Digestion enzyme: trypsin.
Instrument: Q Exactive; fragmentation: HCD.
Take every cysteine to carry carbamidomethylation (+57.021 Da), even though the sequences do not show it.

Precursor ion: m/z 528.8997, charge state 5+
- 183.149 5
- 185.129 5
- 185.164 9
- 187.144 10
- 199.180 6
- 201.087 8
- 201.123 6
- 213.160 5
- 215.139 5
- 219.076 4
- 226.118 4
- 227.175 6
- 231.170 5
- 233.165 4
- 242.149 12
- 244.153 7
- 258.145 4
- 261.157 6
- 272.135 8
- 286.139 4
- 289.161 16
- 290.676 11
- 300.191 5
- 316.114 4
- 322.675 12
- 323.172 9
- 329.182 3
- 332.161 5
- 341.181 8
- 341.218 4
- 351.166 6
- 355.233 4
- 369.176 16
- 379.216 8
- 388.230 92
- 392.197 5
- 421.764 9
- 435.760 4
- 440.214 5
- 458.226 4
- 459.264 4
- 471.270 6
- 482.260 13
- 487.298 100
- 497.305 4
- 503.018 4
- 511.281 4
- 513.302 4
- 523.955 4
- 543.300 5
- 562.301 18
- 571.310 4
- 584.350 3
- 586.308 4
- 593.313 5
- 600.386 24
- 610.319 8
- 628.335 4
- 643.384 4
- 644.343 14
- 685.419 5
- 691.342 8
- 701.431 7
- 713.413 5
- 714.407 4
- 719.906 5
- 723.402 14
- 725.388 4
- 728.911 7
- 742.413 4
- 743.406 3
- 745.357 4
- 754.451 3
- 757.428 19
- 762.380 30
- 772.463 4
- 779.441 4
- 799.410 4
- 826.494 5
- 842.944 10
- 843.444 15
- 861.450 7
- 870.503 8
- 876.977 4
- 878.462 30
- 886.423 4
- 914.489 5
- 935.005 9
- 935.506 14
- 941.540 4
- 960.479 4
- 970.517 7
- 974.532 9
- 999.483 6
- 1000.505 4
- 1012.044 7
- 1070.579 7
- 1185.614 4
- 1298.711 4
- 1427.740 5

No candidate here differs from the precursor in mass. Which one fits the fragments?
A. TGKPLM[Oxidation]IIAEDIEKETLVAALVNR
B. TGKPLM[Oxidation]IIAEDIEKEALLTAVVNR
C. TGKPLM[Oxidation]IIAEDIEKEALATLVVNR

C

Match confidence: firm
Peak assignments:
y2	289.161
y3	388.230
y4	487.298
y4^2	244.153
y5	600.386
y6	701.431
y7	772.463
b5	497.305
b6	644.343
b6^2	322.675
b7	757.428
b7^2	379.216
b8	870.503
b8^2	435.760
b9	941.540
b10	1070.579
b11	1185.614
b11^2	593.313
b12	1298.711
b13	1427.740
b15^2	842.944
b15^3	562.301
b16^2	878.462
b17^2	935.005
b18^2	970.517
y2-NH3	272.135
y7-H2O	754.451
y13-NH3^2	719.906
y16-H2O^2	876.977
b19-H2O^2	1012.044
internal IA	185.129
internal LV-CO	185.164
internal TL-CO	187.144
internal II-CO	199.180
internal AE	201.087
internal LV	213.160
internal TL	215.139
internal II	227.175
internal EK	258.145
internal AED	316.114
internal KEA	329.182
internal EKEA	458.226
internal PLM[Oxidation]II	584.350
b15^2 isotope	843.444
b17^2 isotope	935.506